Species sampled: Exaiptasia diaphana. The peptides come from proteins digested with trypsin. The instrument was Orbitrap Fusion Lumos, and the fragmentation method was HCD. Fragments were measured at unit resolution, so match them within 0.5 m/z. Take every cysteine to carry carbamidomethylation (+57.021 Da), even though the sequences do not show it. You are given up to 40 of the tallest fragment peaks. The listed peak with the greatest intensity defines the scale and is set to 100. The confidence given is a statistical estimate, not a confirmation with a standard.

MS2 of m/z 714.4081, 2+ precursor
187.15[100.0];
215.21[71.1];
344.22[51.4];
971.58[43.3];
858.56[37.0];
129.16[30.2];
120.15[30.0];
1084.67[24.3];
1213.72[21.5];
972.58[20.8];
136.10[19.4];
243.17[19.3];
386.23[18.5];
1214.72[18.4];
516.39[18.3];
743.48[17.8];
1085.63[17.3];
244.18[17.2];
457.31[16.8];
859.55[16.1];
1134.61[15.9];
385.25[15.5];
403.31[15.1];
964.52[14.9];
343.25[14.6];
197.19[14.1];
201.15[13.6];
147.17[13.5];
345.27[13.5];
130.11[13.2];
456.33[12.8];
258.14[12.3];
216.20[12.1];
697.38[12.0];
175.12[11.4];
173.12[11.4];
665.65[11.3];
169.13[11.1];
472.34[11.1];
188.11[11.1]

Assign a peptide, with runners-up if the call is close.
TLEIIDNLLQQK
Match confidence: firm, 99%
Could also be: none

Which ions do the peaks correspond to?
| m/z | ion |
|---|---|
| 129.16 | y1-H2O |
| 147.17 | y1 |
| 187.15 | a2 |
| 197.19 | b2-H2O |
| 215.21 | b2 |
| 258.14 | y2-NH3 |
| 344.22 | b3 |
| 385.25 | y3-H2O |
| 386.23 | y3-NH3 |
| 403.31 | y3 |
| 457.31 | b4 |
| 516.39 | y4 |
| 743.48 | y6 |
| 858.56 | y7 |
| 859.55 | y7 isotope |
| 971.58 | y8 |
| 972.58 | y8 isotope |
| 1084.67 | y9 |
| 1085.63 | y9 isotope |
| 1213.72 | y10 |
| 1214.72 | y10 isotope |

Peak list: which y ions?
y1, y3, y4, y6, y7, y8, y9 and y10.

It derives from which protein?
Glutathione S-transferase (A0A913YUY3), residues 133 to 144.